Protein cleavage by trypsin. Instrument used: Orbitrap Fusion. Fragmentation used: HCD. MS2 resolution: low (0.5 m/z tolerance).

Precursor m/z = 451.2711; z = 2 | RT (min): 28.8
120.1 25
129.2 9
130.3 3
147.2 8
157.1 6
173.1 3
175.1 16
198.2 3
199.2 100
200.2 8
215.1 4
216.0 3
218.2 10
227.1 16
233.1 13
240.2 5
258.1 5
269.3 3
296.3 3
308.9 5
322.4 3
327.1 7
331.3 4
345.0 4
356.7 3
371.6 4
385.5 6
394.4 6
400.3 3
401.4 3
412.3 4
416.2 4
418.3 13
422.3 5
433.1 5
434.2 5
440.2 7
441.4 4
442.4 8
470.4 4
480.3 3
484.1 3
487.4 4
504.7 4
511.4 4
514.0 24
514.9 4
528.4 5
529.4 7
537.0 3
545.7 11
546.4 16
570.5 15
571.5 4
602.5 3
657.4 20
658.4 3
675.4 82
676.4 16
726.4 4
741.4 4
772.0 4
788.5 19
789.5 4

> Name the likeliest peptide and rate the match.
  LIEQSLAK, 99%

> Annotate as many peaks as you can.
y1-H2O (129.2), y1 (147.2), a2 (199.2), y2 (218.2), b2 (227.1), y3 (331.3), y4-H2O (400.3), y4 (418.3), precursor-H2O^2 (442.4), y5-H2O (528.4), y5-NH3 (529.4), y5 (546.4), y6-H2O (657.4), y6 (675.4), y6 iso1 (676.4), y7 (788.5), y7 iso1 (789.5)

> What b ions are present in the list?
b2.

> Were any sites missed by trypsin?
The peptide contains none.

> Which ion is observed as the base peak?
You are looking at a2 at m/z 199.2, which corresponds to the first 2 residues (LI), charge 1+, minus CO.